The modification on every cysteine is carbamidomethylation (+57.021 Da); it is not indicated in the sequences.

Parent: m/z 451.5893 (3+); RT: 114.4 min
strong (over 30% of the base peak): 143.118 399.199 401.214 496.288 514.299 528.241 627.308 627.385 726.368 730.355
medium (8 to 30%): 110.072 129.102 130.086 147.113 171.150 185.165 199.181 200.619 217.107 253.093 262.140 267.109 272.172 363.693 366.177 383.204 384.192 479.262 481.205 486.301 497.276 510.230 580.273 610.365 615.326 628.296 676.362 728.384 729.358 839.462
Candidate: KGNTLIVVEHDK [very high]
PTMs: none | Theoretical neutral mass: 1351.7460 Da | Error: +0.1 ppm | Backbone bonds with an ion: 8 of 11 | Protein's organism: Helicobacter pylori | Residues the ladder does not order: K1-T4
Fragment annotation: 110.072 imm. H, 129.102 y1-H2O, 130.086 y1-NH3, 147.113 y1, 253.093 internal HD, 262.140 y2, 267.109 internal EH, 272.172 a3, 363.693 y6++, 366.177 internal VEH, 383.204 b4-H2O, 384.192 b4-NH3, 399.199 y3, 401.214 b4, 481.205 internal VEHD, 486.301 a5, 496.288 b5-H2O, 497.276 b5-NH3, 510.230 y4-H2O, 514.299 b5, 528.241 y4, 627.308 y5, 627.385 b6, 839.462 y7

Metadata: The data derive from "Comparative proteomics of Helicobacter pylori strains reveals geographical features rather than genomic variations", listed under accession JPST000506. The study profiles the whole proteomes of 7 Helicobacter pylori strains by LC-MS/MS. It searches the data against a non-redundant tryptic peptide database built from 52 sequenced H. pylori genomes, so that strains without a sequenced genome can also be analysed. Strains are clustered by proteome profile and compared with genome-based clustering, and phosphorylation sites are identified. Sample details: organism: Helicobacter pylori. Proteolysis was carried out with trypsin.